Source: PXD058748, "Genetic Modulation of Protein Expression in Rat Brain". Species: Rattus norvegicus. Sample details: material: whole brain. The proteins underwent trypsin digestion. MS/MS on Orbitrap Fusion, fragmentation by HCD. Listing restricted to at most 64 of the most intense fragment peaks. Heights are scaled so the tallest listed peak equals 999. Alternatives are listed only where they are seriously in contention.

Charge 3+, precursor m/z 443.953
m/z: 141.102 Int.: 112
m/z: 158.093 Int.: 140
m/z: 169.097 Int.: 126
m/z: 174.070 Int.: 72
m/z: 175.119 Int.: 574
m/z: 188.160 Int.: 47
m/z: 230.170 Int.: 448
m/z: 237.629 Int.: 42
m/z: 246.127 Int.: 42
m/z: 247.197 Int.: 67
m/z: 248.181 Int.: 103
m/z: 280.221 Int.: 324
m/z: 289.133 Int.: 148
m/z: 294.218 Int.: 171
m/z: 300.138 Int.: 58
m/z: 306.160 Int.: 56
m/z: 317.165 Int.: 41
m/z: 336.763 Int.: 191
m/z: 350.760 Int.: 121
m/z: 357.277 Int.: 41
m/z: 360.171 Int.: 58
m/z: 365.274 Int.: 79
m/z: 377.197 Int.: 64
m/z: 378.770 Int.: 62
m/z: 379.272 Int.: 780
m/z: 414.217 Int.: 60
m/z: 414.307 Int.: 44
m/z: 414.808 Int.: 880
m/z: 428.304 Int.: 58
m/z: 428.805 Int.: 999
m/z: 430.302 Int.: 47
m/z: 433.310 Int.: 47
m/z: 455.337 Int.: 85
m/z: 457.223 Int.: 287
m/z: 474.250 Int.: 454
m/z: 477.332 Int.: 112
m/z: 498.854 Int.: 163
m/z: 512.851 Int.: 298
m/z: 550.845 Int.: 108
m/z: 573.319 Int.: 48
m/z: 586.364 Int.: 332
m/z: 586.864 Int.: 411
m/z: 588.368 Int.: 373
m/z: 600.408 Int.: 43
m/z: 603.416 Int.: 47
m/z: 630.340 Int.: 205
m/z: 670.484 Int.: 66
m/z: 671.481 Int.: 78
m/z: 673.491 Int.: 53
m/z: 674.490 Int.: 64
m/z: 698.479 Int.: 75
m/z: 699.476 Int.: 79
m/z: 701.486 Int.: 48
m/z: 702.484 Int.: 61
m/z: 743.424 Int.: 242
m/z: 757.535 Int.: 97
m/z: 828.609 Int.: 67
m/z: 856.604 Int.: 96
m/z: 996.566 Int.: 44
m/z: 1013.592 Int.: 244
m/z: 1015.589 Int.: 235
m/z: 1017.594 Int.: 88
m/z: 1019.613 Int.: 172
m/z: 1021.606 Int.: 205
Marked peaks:
m/z 175.119: y1
m/z 306.160: y2
m/z 377.197: y3
m/z 474.250: y4
m/z 237.629: y4^2
m/z 573.319: y5
m/z 630.340: y6
m/z 743.424: y7
m/z 294.218: b1^2
m/z 350.760: b2^2
m/z 757.535: b3
m/z 379.272: b3^2
m/z 856.604: b4
m/z 428.805: b4^2
m/z 477.332: b5^2
m/z 512.851: b6^2
m/z 158.093: y1-NH3
m/z 289.133: y2-NH3
m/z 360.171: y3-NH3
m/z 457.223: y4-NH3
m/z 828.609: a4
m/z 141.102: PA-CO internal
m/z 169.097: PA internal
m/z 300.138: PAM internal
m/z 230.170: intact tag
Proposed peptides:
1. [+229.1629]-K[+229.1629]LGVPAMR	0.99
PTMs: a TMT 6/10/11-plex tag on the N-terminus and a TMT 6/10/11-plex tag on K1 | Theoretical neutral mass: 1328.8368 Da | Matched intensity: 52% | Residues whose order the peaks leave open: none